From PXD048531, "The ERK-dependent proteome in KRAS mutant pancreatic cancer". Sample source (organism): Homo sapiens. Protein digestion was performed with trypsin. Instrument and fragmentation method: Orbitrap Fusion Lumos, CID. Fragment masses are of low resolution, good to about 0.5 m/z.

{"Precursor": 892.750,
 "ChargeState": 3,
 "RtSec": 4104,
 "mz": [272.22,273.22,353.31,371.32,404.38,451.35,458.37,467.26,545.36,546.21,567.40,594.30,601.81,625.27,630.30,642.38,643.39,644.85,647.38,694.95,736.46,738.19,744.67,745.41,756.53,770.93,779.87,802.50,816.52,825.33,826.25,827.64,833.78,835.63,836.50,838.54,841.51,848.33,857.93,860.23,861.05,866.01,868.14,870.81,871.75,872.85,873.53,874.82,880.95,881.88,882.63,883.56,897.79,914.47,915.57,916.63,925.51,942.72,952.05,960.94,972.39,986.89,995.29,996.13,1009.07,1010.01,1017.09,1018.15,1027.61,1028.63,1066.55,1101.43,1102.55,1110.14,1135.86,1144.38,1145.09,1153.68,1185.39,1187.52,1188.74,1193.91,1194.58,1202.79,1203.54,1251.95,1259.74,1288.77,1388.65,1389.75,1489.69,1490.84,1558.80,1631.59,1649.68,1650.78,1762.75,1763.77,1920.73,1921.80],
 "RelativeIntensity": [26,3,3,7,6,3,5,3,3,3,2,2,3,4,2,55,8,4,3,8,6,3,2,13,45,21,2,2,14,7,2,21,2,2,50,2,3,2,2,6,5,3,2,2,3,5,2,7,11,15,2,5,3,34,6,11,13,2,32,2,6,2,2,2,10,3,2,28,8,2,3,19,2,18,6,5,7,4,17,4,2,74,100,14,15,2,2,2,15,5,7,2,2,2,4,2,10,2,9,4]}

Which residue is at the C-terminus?
Arginine, symbol R.

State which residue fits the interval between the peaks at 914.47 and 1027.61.
The residue mass of leucine or isoleucine (L/I) is 113.08, which matches the gap of 113.14.

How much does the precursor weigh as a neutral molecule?
A neutral mass of 2675.228 Da follows from (m/z − 1.00728) × 3.

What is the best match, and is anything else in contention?
(tmtpro)-VYC(cam)NMETGETC(cam)ISANPSSVPR
Estimated confidence: high
Alternatives: none found

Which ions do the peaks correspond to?
272.22 → y2
353.31 → y3-18
371.32 → y3
404.38 → b1
458.37 → y4
545.36 → y5
567.40 → b2
625.27 → y6-17
642.38 → y6
643.39 → y6 iso1
644.85 → y12^2
694.95 → b9^2
736.46 → b10-18^2
745.41 → b10^2
756.53 → y7
816.52 → b11-18^2
825.33 → b11^2
827.64 → y8
841.51 → b4
881.88 → b12^2
914.47 → y9
915.57 → y9 iso1
916.63 → b13-18^2
925.51 → b13^2
952.05 → b14-18^2
960.94 → b14^2
972.39 → b5
1009.07 → b15-18^2
1018.15 → b15^2
1027.61 → y10
1028.63 → y10 iso1
1066.55 → b16^2
1101.43 → b6
1102.55 → b6 iso1
1110.14 → b17^2
1153.68 → b18^2
1185.39 → b7-17
1187.52 → y11
1193.91 → b19-18^2
1203.54 → b19^2
1259.74 → b8
1388.65 → b9
1389.75 → b9 iso1
1489.69 → b10
1490.84 → b10 iso1
1649.68 → b11
1650.78 → b11 iso1
1762.75 → b12
1763.77 → b12 iso1
1920.73 → b14
1921.80 → b14 iso1